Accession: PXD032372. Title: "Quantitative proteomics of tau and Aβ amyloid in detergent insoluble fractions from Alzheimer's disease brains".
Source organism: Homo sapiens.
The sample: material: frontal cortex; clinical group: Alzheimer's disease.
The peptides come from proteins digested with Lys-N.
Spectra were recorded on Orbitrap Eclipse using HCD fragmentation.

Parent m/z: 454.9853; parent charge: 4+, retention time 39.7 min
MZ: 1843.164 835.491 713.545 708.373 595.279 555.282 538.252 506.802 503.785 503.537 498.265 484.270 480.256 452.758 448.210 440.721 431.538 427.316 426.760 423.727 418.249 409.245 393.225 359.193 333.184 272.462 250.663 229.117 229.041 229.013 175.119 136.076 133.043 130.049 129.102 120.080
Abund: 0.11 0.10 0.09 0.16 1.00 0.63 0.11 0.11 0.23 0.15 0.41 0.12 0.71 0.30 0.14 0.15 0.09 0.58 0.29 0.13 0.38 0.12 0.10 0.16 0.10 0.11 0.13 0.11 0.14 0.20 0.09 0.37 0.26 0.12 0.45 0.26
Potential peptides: {"KHRVIGSGC(cam)NLDSARF": "high"}
Modifications: carbamidomethylation on C9
Formula: C76H125N27O23S
Explained intensity: 49%
Cleavages seen: 6 of 15
Precursor neutral mass: 1815.912 Da
Cleavage: one end was not made by the enzyme
Order not fixed by the main ion series: K1-G8, A14-F16
Annotated peaks: 120.08 = immonium F | 133.04 = immonium C(cam) | 229.12 = int LD | 393.23 = y(3) | 409.25 = b(8)-H2O 2+ | 418.25 = b(8) 2+ | 480.26 = y(4) | 498.27 = b(9) 2+ | 555.28 = b(10) 2+ | 595.28 = y(5) | 708.37 = y(6) | 835.49 = b(8)